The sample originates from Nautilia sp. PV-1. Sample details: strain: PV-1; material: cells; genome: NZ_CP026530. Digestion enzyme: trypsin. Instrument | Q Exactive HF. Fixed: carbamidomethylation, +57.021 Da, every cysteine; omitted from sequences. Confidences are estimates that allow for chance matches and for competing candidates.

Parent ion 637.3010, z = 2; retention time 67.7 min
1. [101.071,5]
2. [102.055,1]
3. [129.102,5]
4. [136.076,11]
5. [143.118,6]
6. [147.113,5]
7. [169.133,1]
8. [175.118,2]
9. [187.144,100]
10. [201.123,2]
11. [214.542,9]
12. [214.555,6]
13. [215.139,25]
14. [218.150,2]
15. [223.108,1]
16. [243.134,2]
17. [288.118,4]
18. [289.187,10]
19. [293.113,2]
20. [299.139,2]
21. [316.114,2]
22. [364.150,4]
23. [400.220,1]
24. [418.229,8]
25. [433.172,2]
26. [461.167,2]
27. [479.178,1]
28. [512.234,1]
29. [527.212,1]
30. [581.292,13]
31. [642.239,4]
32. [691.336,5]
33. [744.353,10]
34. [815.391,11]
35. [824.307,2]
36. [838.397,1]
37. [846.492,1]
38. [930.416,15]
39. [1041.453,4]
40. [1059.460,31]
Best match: TLEDAYYEAAK
How sure: 0.99
Modified residues: none
Chemical formula: C57H84N12O21
Share of listed intensity explained: 84%
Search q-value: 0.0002
From protein: RNA-binding protein KhpB N-terminal domain-containing protein (NAMH_0843, B9L9D8)
Position in protein: 7-17
Observed mass: 1272.587 Da
Residues whose order the peaks leave open: T1-L2
Fragment assignments: 147.11 y1, 218.15 y2, 289.19 y3, 418.23 y4, 581.29 y5, 744.35 y6, 815.39 y7, 930.42 y8, 1059.46 y9, 215.14 b2, 129.10 y1-H2O, 201.12 y2-NH3, 400.22 y4-H2O, 1041.45 y9-H2O, 512.23 b5-H2O, 187.14 a2, 243.13 int LE, 293.11 int YE, 316.11 int EDA, 364.15 int YEA, 479.18 int EDAY, 527.21 int AYYE, 102.06 immonium E, 136.08 immonium Y